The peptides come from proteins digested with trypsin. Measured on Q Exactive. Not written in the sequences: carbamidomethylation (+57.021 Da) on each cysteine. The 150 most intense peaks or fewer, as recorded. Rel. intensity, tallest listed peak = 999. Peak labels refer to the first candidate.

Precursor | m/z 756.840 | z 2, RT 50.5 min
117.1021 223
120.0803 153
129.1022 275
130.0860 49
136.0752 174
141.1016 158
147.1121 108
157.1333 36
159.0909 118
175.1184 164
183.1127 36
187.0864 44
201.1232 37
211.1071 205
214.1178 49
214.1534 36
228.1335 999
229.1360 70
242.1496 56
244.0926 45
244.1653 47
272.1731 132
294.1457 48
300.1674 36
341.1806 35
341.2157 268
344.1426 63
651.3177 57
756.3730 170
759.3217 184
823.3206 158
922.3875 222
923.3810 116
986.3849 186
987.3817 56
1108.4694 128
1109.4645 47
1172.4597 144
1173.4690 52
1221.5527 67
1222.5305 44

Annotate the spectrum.
147.1121 (y1) | 294.1457 (y2) | 823.3206 (y7) | 986.3849 (y8) | 1172.4597 (y9) | 228.1335 (b2) | 341.2157 (b3) | 129.1022 (y1-18) | 130.0860 (y1-17) | 759.3217 (y7-64) | 922.3875 (y8-64) | 1108.4694 (y9-64) | 1221.5527 (y10-64) | 211.1071 (b2-17) | 214.1534 (internal QL-28) | 242.1496 (internal QL) | 244.0926 (internal DQ) | 272.1731 (internal LW-28) | 300.1674 (internal LW) | 136.0752 (imm Y) | 159.0909 (imm W) | 229.1360 (b2 iso1) | 987.3817 (y8 iso1) | 1109.4645 (y9-64 iso1) | 1173.4690 (y9 iso1)

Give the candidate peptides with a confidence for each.
VQLWYGDNDQM[Oxidation]K, 0.99

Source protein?
Membrane insertase YidC/Oxa/ALB C-terminal domain-containing protein (PANT1444_LOCUS7229, A0A7S0HJY6), residues 172 to 183.

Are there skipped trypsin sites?
None.